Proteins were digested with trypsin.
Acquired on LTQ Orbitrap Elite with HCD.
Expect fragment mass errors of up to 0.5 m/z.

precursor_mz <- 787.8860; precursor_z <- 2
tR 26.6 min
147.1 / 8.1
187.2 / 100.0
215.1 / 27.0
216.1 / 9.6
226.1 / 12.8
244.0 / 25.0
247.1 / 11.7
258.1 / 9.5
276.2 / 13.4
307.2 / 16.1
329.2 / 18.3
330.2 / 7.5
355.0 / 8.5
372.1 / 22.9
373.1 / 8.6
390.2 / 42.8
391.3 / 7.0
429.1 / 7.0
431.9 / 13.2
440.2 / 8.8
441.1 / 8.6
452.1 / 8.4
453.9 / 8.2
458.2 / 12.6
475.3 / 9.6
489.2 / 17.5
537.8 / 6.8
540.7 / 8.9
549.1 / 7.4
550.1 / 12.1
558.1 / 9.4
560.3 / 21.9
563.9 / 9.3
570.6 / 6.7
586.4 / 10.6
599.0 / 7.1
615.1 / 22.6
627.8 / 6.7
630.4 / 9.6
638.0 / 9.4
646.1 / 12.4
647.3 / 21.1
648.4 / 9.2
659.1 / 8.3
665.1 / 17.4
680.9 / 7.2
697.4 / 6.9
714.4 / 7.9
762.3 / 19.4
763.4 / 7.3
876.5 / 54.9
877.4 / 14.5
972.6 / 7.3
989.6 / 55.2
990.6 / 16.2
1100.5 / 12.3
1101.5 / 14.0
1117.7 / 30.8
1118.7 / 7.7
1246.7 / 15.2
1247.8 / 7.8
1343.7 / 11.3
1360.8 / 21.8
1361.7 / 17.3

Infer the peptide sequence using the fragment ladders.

Neutral precursor mass: 1573.757 Da, from m/z 787.8860 at charge 2+.

y series, read from the C-terminus, beginning at water plus a proton (19.018):
y1 147.1: +128.1 = K/Q
y2 276.2: +129.1 = E
y3 390.2: +114.0 = N
y4 489.2: +99.0 = V
y5 560.3: +71.1 = A
y6 647.3: +87.0 = S
y7 762.3: +115.0 = D
y8 876.5: +114.2 = N
y9 989.6: +113.1 = L/I
y10 1117.7: +128.1 = K/Q
y11 1246.7: +129.0 = E
y12 1360.8: +114.1 = N
Taking the last y ion from MH+ leaves 214.0 = a gap that could be D + V, or L/I + T

Series: b; read from: N-terminus; start: a proton (1.007):
b2 215.1: +214.1 = a gap that could be D + V, or L/I + T
b3 329.2: +114.1 = N
b4 458.2: +129.0 = E
b5 586.4: +128.2 = K/Q

Together the steps give [214.1]NE(K/Q)LNDSAVNE(K/Q), with each open stretch written as its mass. L stands for leucine or isoleucine, which have the same mass.

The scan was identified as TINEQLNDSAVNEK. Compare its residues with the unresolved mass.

TI accounts for the 214.1 gap (calc. 214.132).
Its calculated mass is 1573.758 Da, and the precursor gives 1573.757.

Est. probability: 99%
Fragment ions: y1 +K (147.1), y2 +E (276.2), y3 +N (390.2), y4 +V (489.2), y5 +A (560.3), y6 +S (647.3), y7 +D (762.3), y8 +N (876.5), y9 +L (989.6), y10 +Q (1117.7), y11 +E (1246.7), y12 +N (1360.8), y12^2 (680.9), b2 +TI (215.1), b3 +N (329.2), b4 +E (458.2), b5 +Q (586.4), y2-H2O (258.1), y9-NH3 (972.6), y10-NH3 (1100.5), y12-NH3 (1343.7), b4-H2O (440.2), a2 (187.2), y3 iso1 (391.3), y6 iso1 (648.4), y7 iso1 (763.4), y8 iso1 (877.4), y9 iso1 (990.6), y10 iso1 (1118.7), y11 iso1 (1247.8), y12 iso1 (1361.7)